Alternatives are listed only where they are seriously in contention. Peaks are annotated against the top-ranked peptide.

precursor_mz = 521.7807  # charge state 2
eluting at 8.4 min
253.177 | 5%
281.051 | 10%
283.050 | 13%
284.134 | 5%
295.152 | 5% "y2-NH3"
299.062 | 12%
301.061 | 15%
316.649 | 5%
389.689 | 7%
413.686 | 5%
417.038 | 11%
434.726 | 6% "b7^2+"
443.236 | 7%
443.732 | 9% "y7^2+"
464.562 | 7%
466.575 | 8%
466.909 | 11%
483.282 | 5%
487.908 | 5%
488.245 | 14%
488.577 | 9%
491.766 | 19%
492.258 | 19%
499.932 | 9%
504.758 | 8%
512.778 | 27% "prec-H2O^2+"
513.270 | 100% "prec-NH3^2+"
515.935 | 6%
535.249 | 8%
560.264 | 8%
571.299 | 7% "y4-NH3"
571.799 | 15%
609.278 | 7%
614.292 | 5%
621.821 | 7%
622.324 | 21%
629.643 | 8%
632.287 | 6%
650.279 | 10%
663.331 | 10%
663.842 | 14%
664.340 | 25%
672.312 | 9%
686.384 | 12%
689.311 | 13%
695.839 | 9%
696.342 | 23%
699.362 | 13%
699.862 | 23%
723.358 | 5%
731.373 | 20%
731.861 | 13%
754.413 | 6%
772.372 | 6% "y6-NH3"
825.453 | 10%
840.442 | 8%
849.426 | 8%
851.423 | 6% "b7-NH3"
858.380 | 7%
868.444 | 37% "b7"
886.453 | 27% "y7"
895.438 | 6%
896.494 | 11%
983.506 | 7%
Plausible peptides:
- RPNSYLHR (prob. 85%)
Modified residues: none | Formula: C45H71N17O12 | Explained intensity: 29% | Bonds covered: 2 of 7 | From protein: Phosphoenolpyruvate carboxykinase [GTP] (pckG, Q1DCV2) | Location: 67-74 | Taxon: Myxococcus xanthus | Neutral mass: 1041.547 Da

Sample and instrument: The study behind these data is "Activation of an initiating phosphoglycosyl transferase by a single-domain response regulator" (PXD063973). The sample was obtained from Myxococcus xanthus DK 1622. Sample details: strain: DK1622 background; material: cells. Enzymatic digestion was performed using trypsin. Instrument: Orbitrap Exploris 480 (fragmentation by HCD).